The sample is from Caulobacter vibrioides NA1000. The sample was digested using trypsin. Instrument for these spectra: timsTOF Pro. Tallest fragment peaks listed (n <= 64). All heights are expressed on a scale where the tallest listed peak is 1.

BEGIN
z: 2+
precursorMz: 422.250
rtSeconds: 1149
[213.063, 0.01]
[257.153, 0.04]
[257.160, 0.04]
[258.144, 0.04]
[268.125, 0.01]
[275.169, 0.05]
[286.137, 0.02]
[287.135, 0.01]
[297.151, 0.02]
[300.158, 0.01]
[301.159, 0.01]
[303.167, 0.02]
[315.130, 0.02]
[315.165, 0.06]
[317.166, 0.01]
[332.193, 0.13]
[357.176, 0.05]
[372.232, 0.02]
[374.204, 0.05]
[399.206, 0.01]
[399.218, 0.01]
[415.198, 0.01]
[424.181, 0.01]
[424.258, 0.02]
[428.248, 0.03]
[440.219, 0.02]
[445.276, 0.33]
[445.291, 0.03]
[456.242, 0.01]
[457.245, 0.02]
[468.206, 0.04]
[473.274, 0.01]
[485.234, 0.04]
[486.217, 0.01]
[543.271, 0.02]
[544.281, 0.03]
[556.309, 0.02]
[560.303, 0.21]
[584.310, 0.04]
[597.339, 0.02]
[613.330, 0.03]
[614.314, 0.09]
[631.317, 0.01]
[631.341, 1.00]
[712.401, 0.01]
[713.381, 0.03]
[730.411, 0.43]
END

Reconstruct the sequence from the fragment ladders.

The precursor, m/z 422.250 with charge state 2+, has neutral mass 842.485 Da.

y-ion series, C-terminus onward, starting at 19.018 (water plus a proton):
y2 275.169: +256.151 = maybe K + Q; order not shown
y3 332.193: +57.024 = G
y4 445.276: +113.083 = L/I
y5 560.303: +115.027 = D
y6 631.341: +71.038 = A
y7 730.411: +99.070 = V
Last y -> MH+ (whole peptide): 113.08 = L/I

Putting the steps together: LVADLG[256.151 Da]. This is not a full sequence. Any L could be I.

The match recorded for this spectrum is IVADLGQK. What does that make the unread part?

QK accounts for the 256.151 gap (calc. 256.154).
The peptide's calculated mass is 842.486 Da.

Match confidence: high, 99%
Annotated peaks:
* 275.169 = y2+
* 332.193 = y3+
* 445.276 = y4+
* 560.303 = y5+
* 631.341 = y6+
* 730.411 = y7+
* 399.218 = b4+
* 257.160 = y2-H2O+
* 258.144 = y2-NH3+
* 315.165 = y3-NH3+
* 428.248 = y4-NH3+
* 543.271 = y5-NH3+
* 613.330 = y6-H2O+
* 614.314 = y6-NH3+
* 712.401 = y7-H2O+
* 713.381 = y7-NH3+
* 286.137 = VAD internal
* 357.176 = ADLG internal